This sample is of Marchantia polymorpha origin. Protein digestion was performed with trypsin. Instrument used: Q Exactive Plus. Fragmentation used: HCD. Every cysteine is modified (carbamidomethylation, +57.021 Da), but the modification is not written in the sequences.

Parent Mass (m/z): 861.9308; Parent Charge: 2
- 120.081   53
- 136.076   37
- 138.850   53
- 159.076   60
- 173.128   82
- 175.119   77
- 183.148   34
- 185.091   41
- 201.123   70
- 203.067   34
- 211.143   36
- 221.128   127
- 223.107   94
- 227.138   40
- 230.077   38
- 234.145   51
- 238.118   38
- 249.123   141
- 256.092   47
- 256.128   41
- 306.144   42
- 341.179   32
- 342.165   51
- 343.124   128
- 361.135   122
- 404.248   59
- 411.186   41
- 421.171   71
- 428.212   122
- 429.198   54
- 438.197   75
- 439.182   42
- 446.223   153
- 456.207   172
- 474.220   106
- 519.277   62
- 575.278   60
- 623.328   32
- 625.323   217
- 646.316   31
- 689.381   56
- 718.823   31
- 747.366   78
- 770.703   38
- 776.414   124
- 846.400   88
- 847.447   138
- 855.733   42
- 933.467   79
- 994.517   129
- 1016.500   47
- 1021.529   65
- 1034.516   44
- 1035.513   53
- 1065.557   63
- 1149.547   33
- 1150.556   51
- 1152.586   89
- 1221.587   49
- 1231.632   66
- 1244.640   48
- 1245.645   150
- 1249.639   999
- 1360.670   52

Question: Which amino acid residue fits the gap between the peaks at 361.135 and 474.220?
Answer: The gap amounts to 113.085; the matching residue is leucine or isoleucine (L/I) at residue mass 113.084.

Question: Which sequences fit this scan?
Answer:
- GTDSLPSAFASGIDGISK [0.99]

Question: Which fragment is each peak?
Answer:
120.081 imm(F)
159.076 b2+
173.128 int SL-CO
183.148 int LP-CO
185.091 int PS
201.123 int SL
203.067 int DS
211.143 int LP
234.145 y2+
238.118 int PSA-H2O
256.092 b3-H2O+
256.128 int PSA
306.144 int SAF
343.124 b4-H2O+
361.135 b4+
404.248 y4+
446.223 a5+
456.207 b5-H2O+
474.220 b5+
519.277 y5+
625.323 y13++
689.381 y7+
776.414 y8+
847.447 y9+
994.517 y10+
1065.557 y11+
1152.586 y12+
1231.632 y13-H2O+
1249.639 y13+

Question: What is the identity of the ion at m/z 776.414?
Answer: m/z 776.414 is identified as y8+, representing the last 8 residues (SGIDGISK), charge 1+.